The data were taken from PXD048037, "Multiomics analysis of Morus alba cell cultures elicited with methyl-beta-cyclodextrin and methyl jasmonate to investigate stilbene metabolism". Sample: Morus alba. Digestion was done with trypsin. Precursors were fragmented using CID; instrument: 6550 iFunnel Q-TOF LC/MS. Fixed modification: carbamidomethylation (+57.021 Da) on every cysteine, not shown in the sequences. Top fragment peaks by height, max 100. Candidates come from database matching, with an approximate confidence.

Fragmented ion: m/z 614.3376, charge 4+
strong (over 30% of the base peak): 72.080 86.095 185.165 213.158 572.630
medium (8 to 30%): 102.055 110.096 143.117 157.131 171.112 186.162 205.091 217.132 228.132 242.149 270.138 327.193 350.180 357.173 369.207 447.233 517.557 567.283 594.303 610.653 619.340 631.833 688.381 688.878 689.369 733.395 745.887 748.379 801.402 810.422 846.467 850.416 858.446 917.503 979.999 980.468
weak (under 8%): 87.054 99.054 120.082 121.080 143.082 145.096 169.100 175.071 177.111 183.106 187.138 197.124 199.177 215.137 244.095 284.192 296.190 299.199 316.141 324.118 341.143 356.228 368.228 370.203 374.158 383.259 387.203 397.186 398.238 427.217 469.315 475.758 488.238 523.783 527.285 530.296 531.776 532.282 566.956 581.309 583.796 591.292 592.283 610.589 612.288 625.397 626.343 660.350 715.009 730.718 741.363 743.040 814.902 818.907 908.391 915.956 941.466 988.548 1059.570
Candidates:
1) VIVAIENPQDITVQSARPYGQR (confidence 90%)
Modified residues: none
Molecular formula: C107H176N32O34
Precursor error: +7.6 ppm
Intensity explained: 41%
Source protein: Small ribosomal subunit protein uS2 (L484_003583, W9RF52)
Protein positions: 69-90
Measured neutral mass: 2453.321 Da
Order not fixed by the main ion series: V1-I2, V3-A4, P8-Q9, Q14-R22
Marked peaks:
- immonium V, 72.080
- immonium L/I, 86.095
- immonium N, 87.054
- immonium E, 102.055
- a2, 185.165
- b2, 213.158
- internal-ENP, 341.143
- b4, 383.259
- y9^2+, 531.776
- y15^3+, 572.630
- y10^2+, 581.309
- y16^3+, 610.653
- b6, 625.397
- y11^2+, 631.833
- y12^2+, 688.381
- y12^2+ isotope, 688.878
- y13^2+, 745.887
- y14-NH3^2+, 801.402
- y15^2+, 858.446
- y17^2+, 979.999